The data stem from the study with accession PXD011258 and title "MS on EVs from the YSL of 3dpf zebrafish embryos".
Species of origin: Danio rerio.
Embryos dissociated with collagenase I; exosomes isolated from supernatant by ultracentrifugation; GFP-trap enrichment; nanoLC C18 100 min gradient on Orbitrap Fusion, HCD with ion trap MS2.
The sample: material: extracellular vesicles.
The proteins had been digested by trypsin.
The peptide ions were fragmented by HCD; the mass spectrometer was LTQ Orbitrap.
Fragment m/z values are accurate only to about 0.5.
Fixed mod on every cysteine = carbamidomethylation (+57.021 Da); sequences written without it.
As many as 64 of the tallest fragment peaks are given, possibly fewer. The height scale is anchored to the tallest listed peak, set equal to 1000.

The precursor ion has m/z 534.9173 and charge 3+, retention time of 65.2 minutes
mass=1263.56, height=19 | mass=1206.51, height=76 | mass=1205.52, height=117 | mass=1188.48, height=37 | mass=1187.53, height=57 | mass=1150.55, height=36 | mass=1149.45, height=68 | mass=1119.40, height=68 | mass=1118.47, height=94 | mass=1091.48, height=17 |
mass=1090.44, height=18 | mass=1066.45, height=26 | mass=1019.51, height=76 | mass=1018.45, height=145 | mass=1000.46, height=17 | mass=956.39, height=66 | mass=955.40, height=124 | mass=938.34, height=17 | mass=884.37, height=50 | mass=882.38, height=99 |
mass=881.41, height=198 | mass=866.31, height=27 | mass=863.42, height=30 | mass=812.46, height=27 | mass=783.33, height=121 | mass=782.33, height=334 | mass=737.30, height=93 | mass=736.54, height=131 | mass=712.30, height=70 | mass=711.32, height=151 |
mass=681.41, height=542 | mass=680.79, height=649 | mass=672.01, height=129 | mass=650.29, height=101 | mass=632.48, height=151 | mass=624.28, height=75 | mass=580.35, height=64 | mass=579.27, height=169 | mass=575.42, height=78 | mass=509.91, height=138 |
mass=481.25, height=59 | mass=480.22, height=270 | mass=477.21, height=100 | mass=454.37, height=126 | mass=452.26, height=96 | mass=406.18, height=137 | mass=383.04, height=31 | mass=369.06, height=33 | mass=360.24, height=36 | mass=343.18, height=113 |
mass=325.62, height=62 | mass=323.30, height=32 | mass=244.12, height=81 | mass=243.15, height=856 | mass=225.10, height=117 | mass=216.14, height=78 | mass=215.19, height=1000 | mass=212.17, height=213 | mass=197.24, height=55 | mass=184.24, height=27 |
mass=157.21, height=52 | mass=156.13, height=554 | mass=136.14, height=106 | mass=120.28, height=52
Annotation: 156.13 -> y(1); 406.18 -> y(3); 477.21 -> y(4); 624.28 -> y(5); 711.32 -> y(6); 782.33 -> y(7); 881.41 -> y(8); 1018.45 -> y(9); 509.91 -> y(9)++; 1149.45 -> y(10); 575.42 -> y(10)++; 1263.56 -> y(11); 632.48 -> y(11)++; 863.42 -> y(8)-H2O; 736.54 -> y(13)-H2O++; 215.19 -> a(2); 225.10 -> b(2)-H2O or y(2)-H2O; 243.15 -> y(2) or b(2); 454.37 -> b(4) or y(12)+++; 672.01 -> b(12)-H2O++ or y(12)-H2O++; 680.79 -> y(12)++ or b(12)++; 136.14 -> immonium Y; 712.30 -> y(6) iso1; 783.33 -> y(7) iso1; 882.38 -> y(8) iso1; 1019.51 -> y(9) iso1; 1150.55 -> y(10) iso1
Suggested sequence: IEPNMHVASFAYSH (confidence 0.99)
PTMs: none | Calculated monoisotopic mass: 1601.7297 Da | Mass error: +0.3 ppm | Matched intensity: 65% | Bonds covered: 10 of 13 | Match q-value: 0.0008 | Neutral mass: 1601.730 Da | Peptide ends: one end was not made by the enzyme | Residues the ladder does not order: I1-P3, Y12-S13